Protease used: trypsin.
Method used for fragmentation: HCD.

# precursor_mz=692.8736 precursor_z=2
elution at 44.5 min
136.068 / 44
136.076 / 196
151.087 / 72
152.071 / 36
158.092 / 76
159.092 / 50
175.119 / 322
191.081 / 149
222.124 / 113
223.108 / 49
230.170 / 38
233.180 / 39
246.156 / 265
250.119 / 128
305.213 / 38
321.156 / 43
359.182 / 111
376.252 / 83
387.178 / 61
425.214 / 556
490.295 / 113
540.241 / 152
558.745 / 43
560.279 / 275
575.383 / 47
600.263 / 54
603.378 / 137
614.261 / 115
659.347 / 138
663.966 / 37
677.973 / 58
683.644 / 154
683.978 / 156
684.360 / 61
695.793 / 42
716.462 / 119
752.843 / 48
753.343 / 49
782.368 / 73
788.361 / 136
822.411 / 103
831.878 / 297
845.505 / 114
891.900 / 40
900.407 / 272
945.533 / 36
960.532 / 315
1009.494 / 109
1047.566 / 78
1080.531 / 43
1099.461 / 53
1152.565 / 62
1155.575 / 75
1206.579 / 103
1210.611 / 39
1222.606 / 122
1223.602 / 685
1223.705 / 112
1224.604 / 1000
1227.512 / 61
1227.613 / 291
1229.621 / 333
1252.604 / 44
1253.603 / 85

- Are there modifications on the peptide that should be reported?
  Yes. Modification entry: a TMTpro tag on the N-terminus.

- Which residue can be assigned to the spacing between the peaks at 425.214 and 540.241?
  The peaks are 115.027 apart, matching aspartate (D) with residue mass 115.027.

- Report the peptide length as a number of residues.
  It contains 9 residues.

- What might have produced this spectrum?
  (+304.21)-ANILEDSYR
Match confidence: 0.99

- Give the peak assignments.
  imm(Y) (136.076); y(1)-NH3+ (158.092); y(1)+ (175.119); tag ion (305.213); y(2)-NH3+ (321.156); b(1)+ (376.252); y(3)+ (425.214); b(2)+ (490.295); y(4)+ (540.241); a(3)+ (575.383); b(3)+ (603.378); parent-NH3++ (684.360); b(4)+ (716.462); y(6)+ (782.368); b(5)+ (845.505); b(6)+ (960.532); y(8)+ (1009.494); b(7)+ (1047.566)

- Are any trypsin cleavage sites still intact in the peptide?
  No, none.

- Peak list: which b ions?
  b1, b2, b3, b4, b5, b6 and b7.

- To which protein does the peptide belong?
  E3 ubiquitin-protein ligase NEDD4 (Nedd4, P46935), residues 537 to 545.